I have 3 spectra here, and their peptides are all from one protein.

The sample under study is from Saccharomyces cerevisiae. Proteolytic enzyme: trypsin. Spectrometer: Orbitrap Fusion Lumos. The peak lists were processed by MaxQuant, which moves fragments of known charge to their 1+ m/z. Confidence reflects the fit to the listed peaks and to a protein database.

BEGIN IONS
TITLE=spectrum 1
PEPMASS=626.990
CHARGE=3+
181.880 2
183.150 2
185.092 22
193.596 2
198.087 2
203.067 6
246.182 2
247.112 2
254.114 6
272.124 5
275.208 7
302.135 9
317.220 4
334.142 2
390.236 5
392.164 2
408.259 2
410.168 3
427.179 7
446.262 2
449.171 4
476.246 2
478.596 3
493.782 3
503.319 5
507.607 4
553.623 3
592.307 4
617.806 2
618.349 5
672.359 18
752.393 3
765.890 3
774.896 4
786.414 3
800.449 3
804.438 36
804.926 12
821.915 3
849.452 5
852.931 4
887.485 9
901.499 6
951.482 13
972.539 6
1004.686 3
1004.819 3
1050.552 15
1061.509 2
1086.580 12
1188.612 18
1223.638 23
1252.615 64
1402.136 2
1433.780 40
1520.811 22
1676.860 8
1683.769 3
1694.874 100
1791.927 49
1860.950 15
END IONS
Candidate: SPSSSPIHNATKPEEAVK
Assignment confidence: 99%
Lower-ranked matches: none
Ion assignments: b_2+ at 185.092, y_2+ at 246.182, b_3-H2O+ at 254.114, b_3+ at 272.124, y_3+ at 317.220, y_4+ at 446.262, y_6+ at 672.359, y_14-NH3++ at 752.393, y_7+ at 800.449, y_8+ at 901.499, y_9+ at 972.539, b_11-H2O+ at 1061.509, y_10+ at 1086.580, y_11+ at 1223.638, y_13+ at 1433.780, y_14+ at 1520.811, y_16-H2O+ at 1676.860, y_16+ at 1694.874, y_17+ at 1791.927

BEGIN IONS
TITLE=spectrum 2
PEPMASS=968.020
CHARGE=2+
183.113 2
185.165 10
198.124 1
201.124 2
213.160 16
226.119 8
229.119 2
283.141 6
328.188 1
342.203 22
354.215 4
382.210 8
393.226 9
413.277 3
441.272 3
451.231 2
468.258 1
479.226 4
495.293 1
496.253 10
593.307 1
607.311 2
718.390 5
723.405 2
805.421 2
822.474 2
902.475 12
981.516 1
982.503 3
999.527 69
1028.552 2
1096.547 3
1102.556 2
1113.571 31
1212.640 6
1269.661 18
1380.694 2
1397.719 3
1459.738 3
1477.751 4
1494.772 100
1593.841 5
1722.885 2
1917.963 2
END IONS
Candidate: LVEVPQGVNPPSPLDAFR
Assignment confidence: 99%
Lower-ranked matches: none
Ion assignments: a_2+ at 185.165, internal-PQ-CO at 198.124, internal-VE-CO at 201.124, b_2+ at 213.160, internal-PQ at 226.119, internal-VE at 229.119, internal-PQG at 283.141, internal-VEV at 328.188, b_3+ at 342.203, internal-VPQG at 382.210, y_3+ at 393.226, a_4+ at 413.277, b_4+ at 441.272, internal-PQGVN at 496.253, internal-PQGVNP at 593.307, internal-PPSPLD at 607.311, y_6+ at 718.390, b_7+ at 723.405, y_7+ at 805.421, b_8+ at 822.474, y_8+ at 902.475, y_9-H2O+ at 981.516, y_9-NH3+ at 982.503, y_9+ at 999.527, y_10-NH3+ at 1096.547, y_10+ at 1113.571, y_11+ at 1212.640, y_12+ at 1269.661, y_13-NH3+ at 1380.694, y_13+ at 1397.719, y_14-NH3+ at 1477.751, y_14+ at 1494.772, y_15+ at 1593.841, y_16+ at 1722.885

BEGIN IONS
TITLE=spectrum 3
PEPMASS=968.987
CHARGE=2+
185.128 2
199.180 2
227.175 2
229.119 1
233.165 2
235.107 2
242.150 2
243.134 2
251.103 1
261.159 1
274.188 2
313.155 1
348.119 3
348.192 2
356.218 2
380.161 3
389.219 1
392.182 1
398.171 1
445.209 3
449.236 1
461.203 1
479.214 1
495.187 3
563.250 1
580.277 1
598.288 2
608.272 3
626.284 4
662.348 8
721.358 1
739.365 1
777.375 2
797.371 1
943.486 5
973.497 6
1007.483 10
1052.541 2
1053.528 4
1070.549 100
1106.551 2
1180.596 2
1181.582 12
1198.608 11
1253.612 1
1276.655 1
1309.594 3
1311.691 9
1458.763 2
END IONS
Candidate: LDYSFLQPPVDTASEVR
Assignment confidence: 99%
Lower-ranked matches: none
Ion assignments: b_2+ at 229.119, internal-FL-CO at 233.165, internal-SF at 235.107, internal-LQ at 242.150, internal-YS at 251.103, internal-FL at 261.159, y_2+ at 274.188, internal-SFL at 348.192, internal-YSF-H2O at 380.161, internal-FLQ at 389.219, b_3+ at 392.182, internal-YSF at 398.171, b_4-H2O+ at 461.203, b_4+ at 479.214, a_5+ at 598.288, b_5-H2O+ at 608.272, b_5+ at 626.284, y_6+ at 662.348, b_6-H2O+ at 721.358, b_6+ at 739.365, y_7+ at 777.375, y_9+ at 973.497, y_10-H2O+ at 1052.541, y_10-NH3+ at 1053.528, y_10+ at 1070.549, y_11-H2O+ at 1180.596, y_11-NH3+ at 1181.582, y_11+ at 1198.608, y_12+ at 1311.691, y_13+ at 1458.763

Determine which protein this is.
General negative regulator of transcription subunit 3 (NOT3, P06102).

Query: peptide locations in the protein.
SPSSSPIHNATKPEEAVK (322-339), LVEVPQGVNPPSPLDAFR (646-663), LDYSFLQPPVDTASEVR (779-795).

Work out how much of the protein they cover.
6% of the sequence (53 out of 836 residues).